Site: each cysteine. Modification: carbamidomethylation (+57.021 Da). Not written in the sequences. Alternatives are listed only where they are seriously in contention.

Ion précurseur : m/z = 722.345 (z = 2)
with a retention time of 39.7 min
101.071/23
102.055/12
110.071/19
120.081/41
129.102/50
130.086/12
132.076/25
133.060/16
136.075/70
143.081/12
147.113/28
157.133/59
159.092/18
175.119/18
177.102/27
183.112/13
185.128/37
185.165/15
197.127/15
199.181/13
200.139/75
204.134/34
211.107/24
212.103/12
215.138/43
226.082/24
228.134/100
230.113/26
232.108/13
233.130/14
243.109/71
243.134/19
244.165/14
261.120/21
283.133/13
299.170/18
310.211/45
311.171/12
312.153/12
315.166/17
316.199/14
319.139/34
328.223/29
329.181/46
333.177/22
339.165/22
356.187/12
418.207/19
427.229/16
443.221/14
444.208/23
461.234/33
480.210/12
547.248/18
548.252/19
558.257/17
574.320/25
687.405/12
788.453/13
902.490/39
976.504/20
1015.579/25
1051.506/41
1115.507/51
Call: NLTPYEFVEGM[+15.9949]K
Certainty: probable, 90%
Molecular formula: C65H98N14O21S
Calculated mass: 1442.6752 Da
Share of listed intensity explained: 35%
Bonds covered: 4 of 11
Observed mass: 1442.675 Da
Residues whose order the peaks leave open: N1-L2, P4-V8, E9-M11
Fragment annotation:
y1	147.113
y4	480.210
y9	1115.507
y9(2+)	558.257
b2	228.134
b3	329.181
y1-H2O	129.102
y1-NH3	130.086
y9-CH4SO	1051.506
b2-NH3	211.107
b3-H2O	311.171
b3-NH3	312.153
a2	200.139
E immonium	102.055
F immonium	120.081
Y immonium	136.075
Probable co-eluting peptide: ALNQLNTLIQEGK (2+), giving b2 185.128, y2 204.134, b3 299.170, y3 333.177, b4 427.229, y4 461.234, y5 574.320, y6 687.405, y7 788.453, y8 902.490, y9 1015.579

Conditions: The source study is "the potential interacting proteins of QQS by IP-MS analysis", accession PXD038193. The sample material stems from Arabidopsis thaliana. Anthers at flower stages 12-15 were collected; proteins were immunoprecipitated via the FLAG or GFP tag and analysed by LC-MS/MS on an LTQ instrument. Recorded for this sample: material: anthers; time: flower stage 12-15; genotype: wild type; extract: anti-FLAG immunoprecipitation. Proteins were subjected to digestion with trypsin. Instrument and fragmentation method: LTQ, HCD.